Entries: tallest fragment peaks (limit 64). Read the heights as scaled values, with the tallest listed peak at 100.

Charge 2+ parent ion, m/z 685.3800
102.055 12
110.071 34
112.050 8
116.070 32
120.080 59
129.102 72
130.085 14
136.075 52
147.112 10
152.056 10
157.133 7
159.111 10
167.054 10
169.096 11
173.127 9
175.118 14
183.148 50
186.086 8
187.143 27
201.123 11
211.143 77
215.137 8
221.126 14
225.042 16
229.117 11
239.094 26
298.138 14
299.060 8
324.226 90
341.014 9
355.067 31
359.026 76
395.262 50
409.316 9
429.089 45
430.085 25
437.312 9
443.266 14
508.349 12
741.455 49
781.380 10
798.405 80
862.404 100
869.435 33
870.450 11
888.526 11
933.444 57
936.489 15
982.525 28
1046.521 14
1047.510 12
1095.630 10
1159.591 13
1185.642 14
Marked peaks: 175.12: y1; 862.40: y8; 933.44: y9; 1046.52: y10; 1159.59: y11; 211.14: b2; 324.23: b3; 437.31: b4; 508.35: b5; 798.41: y8-CH4SO; 982.53: y10-CH4SO; 183.15: a2; 409.32: a4; 395.26: PLLA internal; 102.06: imm E
Putative peptide: LPLLAPM[Oxidation]SEVAGR (0.90)
Modified residues: oxidation on M7 | Calculated monoisotopic mass: 1368.7435 Da | Precursor mass error: +1.4 ppm | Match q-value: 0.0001 | Source protein: Alanine dehydrogenase (VC_1905, Q9KQU3) | Protein positions: 127-139 | Measured neutral mass: 1368.745 Da

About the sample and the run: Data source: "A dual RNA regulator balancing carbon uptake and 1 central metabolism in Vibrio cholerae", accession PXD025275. The analysed material came from Vibrio cholerae O1 biovar El Tor str. N16961. Recorded for this sample: material: cell lysate immunoprecipitate; genotype: wild type with SPA-tagged vcdP over-expression plasmid; treatment: anti-FLAG pull-down; medium: LB; time: mid-log phase. Digestion of the proteins employed trypsin. The mass spectrometer used was Q Exactive Plus, with HCD as the fragmentation method.